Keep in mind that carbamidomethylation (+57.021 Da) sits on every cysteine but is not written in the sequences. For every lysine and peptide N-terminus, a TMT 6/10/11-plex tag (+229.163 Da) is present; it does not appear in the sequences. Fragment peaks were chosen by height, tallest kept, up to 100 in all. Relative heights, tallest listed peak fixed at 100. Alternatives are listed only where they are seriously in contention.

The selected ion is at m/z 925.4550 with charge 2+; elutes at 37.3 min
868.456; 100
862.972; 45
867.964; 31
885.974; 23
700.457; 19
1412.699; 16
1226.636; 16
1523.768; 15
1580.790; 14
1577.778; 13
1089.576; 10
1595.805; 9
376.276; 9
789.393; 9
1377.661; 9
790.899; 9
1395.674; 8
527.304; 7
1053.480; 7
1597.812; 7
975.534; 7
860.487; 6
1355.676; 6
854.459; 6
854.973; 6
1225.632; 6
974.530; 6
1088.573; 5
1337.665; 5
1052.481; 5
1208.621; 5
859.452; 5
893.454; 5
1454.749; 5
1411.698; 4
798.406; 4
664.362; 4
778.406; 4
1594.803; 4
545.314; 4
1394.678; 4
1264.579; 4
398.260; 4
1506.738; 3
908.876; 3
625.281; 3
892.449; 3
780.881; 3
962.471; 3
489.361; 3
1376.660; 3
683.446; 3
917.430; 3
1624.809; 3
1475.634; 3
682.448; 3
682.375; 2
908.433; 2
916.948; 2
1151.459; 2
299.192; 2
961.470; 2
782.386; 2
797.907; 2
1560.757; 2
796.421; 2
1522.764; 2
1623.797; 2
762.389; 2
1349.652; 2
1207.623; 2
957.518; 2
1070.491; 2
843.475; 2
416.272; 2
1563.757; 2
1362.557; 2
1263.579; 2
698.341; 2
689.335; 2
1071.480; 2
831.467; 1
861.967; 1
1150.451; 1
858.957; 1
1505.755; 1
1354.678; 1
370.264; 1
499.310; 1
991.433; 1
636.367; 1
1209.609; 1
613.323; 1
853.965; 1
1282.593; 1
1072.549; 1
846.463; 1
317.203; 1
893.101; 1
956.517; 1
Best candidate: S[Phospho]VEHNNCPNLK - near certain
Modified residues: phosphorylation on S1
Precursor error: -0.3 ppm
Intensity explained: 17%
Bonds covered: 8 of 10
Protein match: Uncharacterized protein (PF3D7_1016000, Q8IJN6)
Neutral mass: 1848.895 Da
Interpreted peaks: 376.276: y1; 489.361: y2; 700.457: y4; 860.487: y5; 974.530: y6; 1088.573: y7; 1225.632: y8; 613.323: y8++; 1354.678: y9; 625.281: b3; 1150.451: b7; 682.448: y4-H2O; 398.260: b2-H3PO4; 527.304: b3-H3PO4; 664.362: b4-H3PO4; 778.406: b5-H3PO4; 892.449: b6-H3PO4; 1052.481: b7-H3PO4; 1263.579: b9-H3PO4; 1376.660: b10-H3PO4; 916.948: prec-NH3++; 975.534: y6 isotope

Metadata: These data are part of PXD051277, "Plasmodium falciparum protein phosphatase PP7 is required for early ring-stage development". The sample originates from Plasmodium falciparum 3D7. Sample details: strain: 3D7 DiCre PP7-HA:loxP; material: schizonts (saponin-lysed parasite pellet); medium: RPMI 1640 with Albumax II in human erythrocytes; extract: SMOAC phosphopeptide enrichment, basic reversed-phase fractionation; tmt channels: vehicle (DMSO) vs rapamycin-induced PP7 disruption, 5 each; fraction: fraction 4. The proteins were cleaved with trypsin. Instrument and fragmentation method: Orbitrap Eclipse, CID.